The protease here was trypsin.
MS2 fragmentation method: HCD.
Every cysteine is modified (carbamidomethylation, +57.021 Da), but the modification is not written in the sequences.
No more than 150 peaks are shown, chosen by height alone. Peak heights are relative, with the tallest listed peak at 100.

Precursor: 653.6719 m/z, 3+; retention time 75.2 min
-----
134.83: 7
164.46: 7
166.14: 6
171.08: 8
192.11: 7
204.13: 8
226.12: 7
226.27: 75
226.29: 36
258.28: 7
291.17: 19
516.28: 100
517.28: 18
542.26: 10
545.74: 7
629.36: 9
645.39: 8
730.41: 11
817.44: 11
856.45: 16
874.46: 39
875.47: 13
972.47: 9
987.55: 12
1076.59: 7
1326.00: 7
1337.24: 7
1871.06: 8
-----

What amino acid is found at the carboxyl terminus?
K, lysine.

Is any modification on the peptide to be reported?
None to report.

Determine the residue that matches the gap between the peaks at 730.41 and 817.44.
For a gap of 87.03, the match is serine (S), with residue mass 87.03.

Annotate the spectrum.
y2 204.13
int(PQ) 226.12
y3 291.17
y5 516.28
y5 iso1 517.28
b5 542.26
y6 629.36
y7 730.41
y8 817.44
y9-H2O 856.45
y9 874.46
y9 iso1 875.47
b9 972.47
y10 987.55

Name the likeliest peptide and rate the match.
{"LNQGELSTELGSTIPQSGK": "secure, 99%"}

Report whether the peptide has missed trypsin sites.
Count: 0.